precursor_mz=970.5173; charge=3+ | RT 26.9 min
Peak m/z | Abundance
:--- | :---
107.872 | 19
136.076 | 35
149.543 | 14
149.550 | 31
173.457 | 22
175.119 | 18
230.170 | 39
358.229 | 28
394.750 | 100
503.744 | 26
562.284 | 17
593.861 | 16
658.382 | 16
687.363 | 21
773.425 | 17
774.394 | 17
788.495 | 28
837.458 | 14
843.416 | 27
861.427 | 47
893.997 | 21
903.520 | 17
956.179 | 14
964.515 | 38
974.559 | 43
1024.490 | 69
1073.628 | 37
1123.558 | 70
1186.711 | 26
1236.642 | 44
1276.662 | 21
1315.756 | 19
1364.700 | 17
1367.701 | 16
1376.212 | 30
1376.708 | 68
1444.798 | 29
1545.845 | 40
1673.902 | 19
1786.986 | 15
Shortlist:
  [+229.1629]-QGGSQSSYVLQTEELVAN[+0.9840]K[+229.1629]QQR [confident, 99%]
Modified residues: a TMT 6/10/11-plex tag on the N-terminus, deamidation on N18 and a TMT 6/10/11-plex tag on K19
Calculated monoisotopic mass: 2908.5296 Da
Mass error: +0.2 ppm
Matched intensity: 79%
Bond coverage: 16 of 21
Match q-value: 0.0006
Source protein: Semenogelin-1 (SEMG1, P04279)
Position in protein: 187-208
Organism: Homo sapiens
Measured neutral mass: 2908.530 Da
Residues the ladder does not order: G2-Q5, K19-Q21
Assigned peaks: 136.076: immonium Y, 175.119: y1, 230.170: tag ion, 358.229: b1, 394.750: y4++, 593.861: y8++, 658.382: y9++, 687.363: b5, 773.425: y11++, 774.394: b6, 788.495: y4, 837.458: y12++, 843.416: b7-H2O, 861.427: b7, 893.997: y13++, 903.520: y5, 964.515: precursor-H2O+++, 974.559: y6, 1024.490: b8, 1073.628: y7, 1123.558: b9, 1186.711: y8, 1236.642: b10, 1276.662: y21++, 1315.756: y9, 1364.700: b11, 1444.798: y10, 1545.845: y11, 1673.902: y12, 1786.986: y13

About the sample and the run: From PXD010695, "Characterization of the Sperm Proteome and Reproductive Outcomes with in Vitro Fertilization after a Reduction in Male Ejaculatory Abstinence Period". Sampled organism(s): Homo sapiens. The study asks why semen from a short ejaculatory abstinence gives better sperm quality and IVF outcomes. Normal men gave a semen sample after 3–7 days of abstinence and a second one after 1–3 hours, and sperm proteomes and protein lysine modifications were compared between the two abstinence periods. Protein digestion was performed with trypsin. Spectra from Orbitrap Fusion, fragmentation method HCD.